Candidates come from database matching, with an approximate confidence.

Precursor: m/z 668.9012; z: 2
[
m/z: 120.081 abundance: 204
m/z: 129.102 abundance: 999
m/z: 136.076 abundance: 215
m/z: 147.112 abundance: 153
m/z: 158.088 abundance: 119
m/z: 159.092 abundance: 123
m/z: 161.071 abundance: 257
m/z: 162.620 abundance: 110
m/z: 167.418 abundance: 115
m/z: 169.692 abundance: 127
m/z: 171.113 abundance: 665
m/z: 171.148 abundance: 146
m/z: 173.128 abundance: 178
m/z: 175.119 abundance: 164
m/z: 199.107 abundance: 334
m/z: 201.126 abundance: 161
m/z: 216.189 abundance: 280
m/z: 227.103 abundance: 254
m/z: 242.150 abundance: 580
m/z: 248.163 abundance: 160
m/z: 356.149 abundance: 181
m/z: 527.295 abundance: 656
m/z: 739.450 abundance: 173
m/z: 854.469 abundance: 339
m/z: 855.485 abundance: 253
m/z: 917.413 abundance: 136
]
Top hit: VAALKDIVPPSAR - 99%
Theoretical neutral mass: 1335.7874 Da | Precursor mass error: +0.3 ppm | Matched intensity: 36% | Cleavages seen: 6 of 12 | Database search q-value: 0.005 | Stretches of unproven order: V1-A2, L4-K5, I7-V8, P9-A12
Peaks accounted for:
mz,ion
171.11,b2
527.30,y5
242.15,b3
854.47,y8
739.45,y7
175.12,y1

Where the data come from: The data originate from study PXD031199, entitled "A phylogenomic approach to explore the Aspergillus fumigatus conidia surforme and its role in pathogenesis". Peptides were generated by digestion with trypsin. Instrument: Q Exactive HF.